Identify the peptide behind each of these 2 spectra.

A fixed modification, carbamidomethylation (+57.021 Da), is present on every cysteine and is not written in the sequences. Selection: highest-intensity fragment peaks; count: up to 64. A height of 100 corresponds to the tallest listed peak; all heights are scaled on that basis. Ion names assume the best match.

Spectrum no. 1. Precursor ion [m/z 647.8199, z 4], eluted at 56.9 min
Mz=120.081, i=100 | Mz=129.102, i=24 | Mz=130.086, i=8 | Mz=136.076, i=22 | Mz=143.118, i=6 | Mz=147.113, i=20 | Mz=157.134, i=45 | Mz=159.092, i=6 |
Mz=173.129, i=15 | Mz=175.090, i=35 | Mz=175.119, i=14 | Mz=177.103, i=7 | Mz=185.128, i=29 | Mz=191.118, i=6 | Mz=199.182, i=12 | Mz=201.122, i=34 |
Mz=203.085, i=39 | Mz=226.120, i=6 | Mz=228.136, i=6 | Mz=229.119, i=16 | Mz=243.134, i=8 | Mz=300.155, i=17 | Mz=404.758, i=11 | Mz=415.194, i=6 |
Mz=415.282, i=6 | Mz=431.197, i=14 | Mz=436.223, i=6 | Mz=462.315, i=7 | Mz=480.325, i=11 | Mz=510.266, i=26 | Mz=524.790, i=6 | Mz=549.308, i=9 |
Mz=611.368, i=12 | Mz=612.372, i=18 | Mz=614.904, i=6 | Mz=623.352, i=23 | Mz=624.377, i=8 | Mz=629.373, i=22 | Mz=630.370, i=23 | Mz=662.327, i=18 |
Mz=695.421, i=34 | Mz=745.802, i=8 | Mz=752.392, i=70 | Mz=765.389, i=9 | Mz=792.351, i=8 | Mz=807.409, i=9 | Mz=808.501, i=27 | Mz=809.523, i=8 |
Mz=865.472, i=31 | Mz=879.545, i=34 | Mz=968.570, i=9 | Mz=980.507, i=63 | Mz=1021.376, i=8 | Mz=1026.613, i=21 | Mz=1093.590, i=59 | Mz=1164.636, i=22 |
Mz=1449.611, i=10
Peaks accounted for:
m/z 147.113: y1
m/z 624.377: y5
m/z 695.421: y6
m/z 808.501: y7
m/z 404.758: y7++
m/z 879.545: y8
m/z 1026.613: y9
m/z 807.409: y14++
m/z 185.128: b2
m/z 300.155: b3
m/z 129.102: y1-H2O
m/z 130.086: y1-NH3
m/z 157.134: a2
m/z 120.081: immonium F
Top hit: LADIDKDGM(+15.99)LDDDEFALANHLIK
ID confidence: good, 90%
Modifications: oxidation on M9 | Chemical formula: C112H178N28O40S | Mass error: +1.1 ppm | Explained intensity: 34% | Organism: Homo sapiens
Another precursor seems to contribute: MALDIEIATYR (2+, m/z 648.34): y1 175.119, b2 203.085, b4 431.197, y4 510.266, y5 623.352, y6 752.392, y7 865.472, y8 980.507, y9 1093.590

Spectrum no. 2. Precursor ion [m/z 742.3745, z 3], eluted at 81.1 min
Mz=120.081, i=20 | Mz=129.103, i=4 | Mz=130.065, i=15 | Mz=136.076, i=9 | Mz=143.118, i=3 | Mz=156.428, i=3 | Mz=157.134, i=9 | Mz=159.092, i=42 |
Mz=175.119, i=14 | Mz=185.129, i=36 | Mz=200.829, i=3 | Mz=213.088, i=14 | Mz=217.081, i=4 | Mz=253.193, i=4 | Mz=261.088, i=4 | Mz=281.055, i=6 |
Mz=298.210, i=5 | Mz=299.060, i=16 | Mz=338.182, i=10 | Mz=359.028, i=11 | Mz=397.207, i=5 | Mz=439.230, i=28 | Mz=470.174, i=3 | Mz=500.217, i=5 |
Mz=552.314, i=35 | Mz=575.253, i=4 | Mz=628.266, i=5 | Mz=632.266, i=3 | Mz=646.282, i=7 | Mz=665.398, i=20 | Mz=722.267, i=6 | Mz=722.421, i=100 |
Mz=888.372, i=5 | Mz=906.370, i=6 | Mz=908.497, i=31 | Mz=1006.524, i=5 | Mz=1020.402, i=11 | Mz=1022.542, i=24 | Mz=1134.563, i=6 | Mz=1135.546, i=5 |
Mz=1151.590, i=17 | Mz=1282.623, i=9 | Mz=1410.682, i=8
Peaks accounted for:
m/z 175.119: y1
m/z 338.182: y2
m/z 439.230: y3
m/z 552.314: y4
m/z 665.398: y5
m/z 722.421: y6
m/z 908.497: y7
m/z 1022.542: y8
m/z 1151.590: y9
m/z 1282.623: y10
m/z 1410.682: y12
m/z 185.129: b2
m/z 298.210: b3
m/z 1134.563: y9-NH3
m/z 157.134: a2
m/z 213.088: int. PD
m/z 261.088: int. ME
m/z 397.207: int. AIPD
m/z 120.081: immonium F
m/z 136.076: immonium Y
m/z 159.092: immonium W
Top hit: IAIPDFGTGAMENWGLITYR
ID confidence: firm, 99%
Modifications: none | Chemical formula: C102H153N25O29S | Mass error: +1.3 ppm | Explained intensity: 77% | Organism: Homo sapiens

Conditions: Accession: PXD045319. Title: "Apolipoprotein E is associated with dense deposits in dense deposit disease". The sample derives from Homo sapiens. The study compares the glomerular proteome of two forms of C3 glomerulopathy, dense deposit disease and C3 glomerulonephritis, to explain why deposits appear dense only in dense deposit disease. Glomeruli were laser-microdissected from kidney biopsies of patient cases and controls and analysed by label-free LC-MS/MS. Sample conditions: material: laser-microdissected glomeruli (FFPE kidney biopsy). Digested with trypsin.